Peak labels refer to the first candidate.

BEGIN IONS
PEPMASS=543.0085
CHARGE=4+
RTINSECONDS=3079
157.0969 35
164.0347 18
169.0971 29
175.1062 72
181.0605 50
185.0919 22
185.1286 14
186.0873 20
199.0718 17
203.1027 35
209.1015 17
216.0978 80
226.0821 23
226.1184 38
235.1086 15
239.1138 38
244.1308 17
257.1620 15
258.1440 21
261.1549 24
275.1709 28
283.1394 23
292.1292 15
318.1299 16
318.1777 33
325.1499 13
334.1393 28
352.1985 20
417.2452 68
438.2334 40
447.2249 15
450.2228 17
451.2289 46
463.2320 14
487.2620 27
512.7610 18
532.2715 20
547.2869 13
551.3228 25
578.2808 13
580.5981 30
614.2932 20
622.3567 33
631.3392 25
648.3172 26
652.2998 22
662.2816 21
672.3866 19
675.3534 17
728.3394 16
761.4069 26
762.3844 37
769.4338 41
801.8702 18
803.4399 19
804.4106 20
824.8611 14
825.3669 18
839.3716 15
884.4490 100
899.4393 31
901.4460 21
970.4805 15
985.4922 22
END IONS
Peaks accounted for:
261.15 y2 +NK
318.18 y3 +G
417.25 y4 +V
532.27 y5 +D
631.34 y6 +V
762.38 y7 +M
899.44 y8 +H
450.22 y8(2+)
970.48 y9 +A
578.28 y11(2+) +GQ
728.34 y14(2+) +DNA
801.87 y15(2+) +F
580.60 y16(3+) +H
216.10 b2 +SQ
244.13 y2-17
199.07 b2-17
352.20 int LTH
Ranked matches: {"SQLTHFDNAGQAHMVDVGNK": "99%"}
Error: -0.9 ppm
Matched intensity: 28%
From protein: Cyclic pyranopterin monophosphate synthase (moaC, Q1LR54)
Protein positions: 2-21
Precursor neutral mass: 2168.005 Da

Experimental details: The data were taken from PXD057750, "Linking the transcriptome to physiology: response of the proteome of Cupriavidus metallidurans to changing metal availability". The biological source of the sample is Cupriavidus metallidurans CH34. Conditions of this sample: medium: Tris-buffered mineral salt medium with sodium gluconate. Proteins were cut into peptides with trypsin. Spectra from Orbitrap Exploris 480, fragmentation method HCD.